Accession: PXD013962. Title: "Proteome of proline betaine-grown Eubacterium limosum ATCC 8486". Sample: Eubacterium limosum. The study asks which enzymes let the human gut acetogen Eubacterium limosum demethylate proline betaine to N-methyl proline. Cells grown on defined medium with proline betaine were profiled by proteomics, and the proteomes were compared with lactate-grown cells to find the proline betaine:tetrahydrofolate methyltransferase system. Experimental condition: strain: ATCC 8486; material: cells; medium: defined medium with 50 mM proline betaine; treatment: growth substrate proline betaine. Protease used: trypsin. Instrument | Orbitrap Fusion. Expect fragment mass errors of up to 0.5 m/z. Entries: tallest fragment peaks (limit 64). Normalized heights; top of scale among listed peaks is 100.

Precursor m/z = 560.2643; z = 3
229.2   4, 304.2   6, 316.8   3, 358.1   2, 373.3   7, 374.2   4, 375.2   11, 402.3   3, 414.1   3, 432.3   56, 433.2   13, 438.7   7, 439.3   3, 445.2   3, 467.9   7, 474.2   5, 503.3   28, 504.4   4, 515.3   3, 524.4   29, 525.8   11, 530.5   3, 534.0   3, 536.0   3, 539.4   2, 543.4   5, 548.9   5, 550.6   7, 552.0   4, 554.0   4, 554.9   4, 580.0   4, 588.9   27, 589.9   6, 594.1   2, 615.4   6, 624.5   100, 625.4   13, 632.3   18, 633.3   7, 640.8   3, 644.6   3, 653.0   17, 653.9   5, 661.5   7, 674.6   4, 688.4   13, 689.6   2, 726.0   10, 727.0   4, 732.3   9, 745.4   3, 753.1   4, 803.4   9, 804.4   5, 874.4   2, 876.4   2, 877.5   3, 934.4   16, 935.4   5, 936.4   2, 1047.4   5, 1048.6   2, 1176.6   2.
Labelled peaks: 624.5 b11^2 | 432.3 y4 | 524.4 b9^2 | 503.3 y5 | 588.9 b10^2 | 632.3 y6 | 653.0 b12^2 | 934.4 b8 | 688.4 b13^2 | 433.2 y4 13C | 375.2 y3 | 726.0 y13^2 | 803.4 b7 | 732.3 b6 | 661.5 y12^2 | 373.3 y7^2 | 438.7 y8^2 | 633.3 y6 13C | 304.2 y2 | 935.4 b8 13C | 804.4 b7 13C | 1047.4 b9 | 474.2 y9^2 | 504.4 y5 13C | 229.2 b2 | 402.3 b7^2 | 745.4 y7 | 1176.6 b10 | 876.4 y8 | 1048.6 b9 13C
Rank 1: DLETC(cam)LAMIEAGAER [99%]
Elemental formula: C68H115N19O26S2
Intensity explained: 75%
Bonds covered: 10 of 14
Observed mass: 1677.771 Da
Residues the ladder does not order: D1-L2, T4-L6, E14-R15